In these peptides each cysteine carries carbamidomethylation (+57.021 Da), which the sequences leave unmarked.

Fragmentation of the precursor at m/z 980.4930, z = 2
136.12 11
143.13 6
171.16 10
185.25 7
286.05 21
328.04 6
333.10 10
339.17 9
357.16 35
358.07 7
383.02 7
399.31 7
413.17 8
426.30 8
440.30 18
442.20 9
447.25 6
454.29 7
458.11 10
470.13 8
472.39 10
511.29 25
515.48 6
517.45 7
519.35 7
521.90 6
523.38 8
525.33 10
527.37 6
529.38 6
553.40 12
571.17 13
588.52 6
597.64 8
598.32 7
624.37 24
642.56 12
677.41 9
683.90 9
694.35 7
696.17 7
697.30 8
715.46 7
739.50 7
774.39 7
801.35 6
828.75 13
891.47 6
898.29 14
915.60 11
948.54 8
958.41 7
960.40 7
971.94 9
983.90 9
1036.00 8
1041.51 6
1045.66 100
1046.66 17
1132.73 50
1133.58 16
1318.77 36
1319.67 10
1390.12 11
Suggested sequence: GLDAITAWSPGSASEALASR
Chance of being right: 99%
Mods: none
Formula: C84H134N24O30
Monoisotopic mass: 1958.9698 Da
Mass error: +0.9 ppm
Explained intensity: 57%
Protein match: Maltokinase (treS, A0A1S1P8L9)
Fragment matches:
136.12 11 ?
143.13 6 a2
171.16 10 b2
185.25 7 ?
286.05 21 b3
328.04 6 ?
333.10 10 y3
339.17 9 b4-H2O
357.16 35 b4
358.07 7 b4 isotope
383.02 7 ?
399.31 7 ?
413.17 8 ?
426.30 8 ?
440.30 18 ?
442.20 9 a5
447.25 6 ?
454.29 7 ?
458.11 10 ?
470.13 8 ?
472.39 10 ?
511.29 25 ?
515.48 6 ?
517.45 7 y5
519.35 7 ?
521.90 6 ?
523.38 8 y11++
525.33 10 ?
527.37 6 ?
529.38 6 ?
553.40 12 b6-H2O
571.17 13 ?
588.52 6 ?
597.64 8 ?
598.32 7 ?
624.37 24 b7-H2O
642.56 12 b7
677.41 9 ?
683.90 9 ?
694.35 7 ?
696.17 7 ?
697.30 8 ?
715.46 7 y7-H2O
739.50 7 ?
774.39 7 ?
801.35 6 ?
828.75 13 b8
891.47 6 y9
898.29 14 ?
915.60 11 b9
948.54 8 y10
958.41 7 ?
960.40 7 ?
971.94 9 prec-H2O++
983.90 9 ?
1036.00 8 ?
1041.51 6 ?
1045.66 100 y11
1046.66 17 y11 isotope
1132.73 50 y12
1133.58 16 y12 isotope
1318.77 36 y13
1319.67 10 y13 isotope
1390.12 11 ?

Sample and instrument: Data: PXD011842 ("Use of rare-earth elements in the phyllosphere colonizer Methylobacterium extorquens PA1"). Organism(s): Methylorubrum extorquens PA1. Recorded for this sample: strain: PA1; material: bacterial cells. Protein digestion was performed with trypsin. Acquired on Orbitrap Fusion with HCD. Low-resolution MS/MS; allow 0.5 m/z on fragment masses.